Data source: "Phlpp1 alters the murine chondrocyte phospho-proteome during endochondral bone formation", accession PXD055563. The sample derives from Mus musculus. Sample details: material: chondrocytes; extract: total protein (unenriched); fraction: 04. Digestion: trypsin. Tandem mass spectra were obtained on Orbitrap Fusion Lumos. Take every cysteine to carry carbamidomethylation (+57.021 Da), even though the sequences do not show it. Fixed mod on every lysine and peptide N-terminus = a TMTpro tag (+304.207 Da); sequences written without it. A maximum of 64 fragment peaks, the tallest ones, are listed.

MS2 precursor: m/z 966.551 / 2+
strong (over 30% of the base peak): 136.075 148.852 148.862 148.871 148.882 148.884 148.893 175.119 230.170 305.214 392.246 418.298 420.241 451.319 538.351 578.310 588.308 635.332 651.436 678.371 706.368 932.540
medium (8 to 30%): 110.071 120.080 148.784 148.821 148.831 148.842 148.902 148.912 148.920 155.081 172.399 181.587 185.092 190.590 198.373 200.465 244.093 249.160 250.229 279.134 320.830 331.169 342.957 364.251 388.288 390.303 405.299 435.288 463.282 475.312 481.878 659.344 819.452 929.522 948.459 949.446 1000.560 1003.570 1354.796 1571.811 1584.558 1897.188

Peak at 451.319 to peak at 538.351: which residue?
The residue matching the gap of 87.032 is serine (S), residue mass 87.032.

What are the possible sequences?
SAN(+0.98)GAILAYDISK 99%

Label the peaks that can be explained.
y1 (451.319) | y2 (538.351) | y3 (651.436) | y5 (929.522) | y6 (1000.560) | y10 (1354.796) | b1 (392.246) | b2 (463.282) | b3 (578.310) | b4 (635.332) | b5 (706.368) | b6 (819.452) | b7 (932.540) | b8 (1003.570) | a1 (364.251) | a2 (435.288) | a5 (678.371) | int AN(+0.98)G (244.093) | immonium Y (136.075) | whole tag (305.214)

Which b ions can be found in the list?
b1, b2, b3, b4, b5, b6, b7 and b8.